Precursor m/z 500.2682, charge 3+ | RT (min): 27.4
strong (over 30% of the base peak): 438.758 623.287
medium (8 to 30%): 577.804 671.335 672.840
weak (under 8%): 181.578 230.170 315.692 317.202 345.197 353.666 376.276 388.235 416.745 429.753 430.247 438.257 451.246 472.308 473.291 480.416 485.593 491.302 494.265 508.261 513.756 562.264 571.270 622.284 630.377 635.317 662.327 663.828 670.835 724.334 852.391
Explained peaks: cleaved tag = 230.17; y3-NH3++ = 315.69; a1 = 317.20; b1 = 345.20; y1 = 376.28; y4++ = 388.24; y5-H2O++ = 429.75; y5-NH3++ = 430.25; y5++ = 438.76; y2-H2O = 473.29; y2 = 491.30; precursor-H2O+++ = 494.27; b2 = 508.26; b7++ = 562.26; y7++ = 577.80; b3 = 623.29; y3-NH3 = 630.38; b4 = 724.33; b5 = 852.39
Candidate sequences: {"(+229.16)-DYDTQRDK(+229.16)": 0.99}
PTMs: a TMT 6/10/11-plex tag on the N-terminus and a TMT 6/10/11-plex tag on K8; Precursor mass error: -0.1 ppm; Intensity explained: 78%; Bonds covered: 7 of 7; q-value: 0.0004; Protein's organism: Plasmodium falciparum; Precursor neutral mass: 1497.783 Da; Stretches of unproven order: none

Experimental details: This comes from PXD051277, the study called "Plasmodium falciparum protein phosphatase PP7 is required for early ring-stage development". Derived from Plasmodium falciparum 3D7. Experimental condition: strain: 3D7 DiCre PP7-HA:loxP; material: schizonts (saponin-lysed parasite pellet); medium: RPMI 1640 with Albumax II in human erythrocytes; extract: SMOAC phosphopeptide enrichment, basic reversed-phase fractionation; tmt channels: vehicle (DMSO) vs rapamycin-induced PP7 disruption, 5 each; fraction: fraction 4. The protease here was trypsin. Fragment spectra were generated by CID and measured on Orbitrap Eclipse.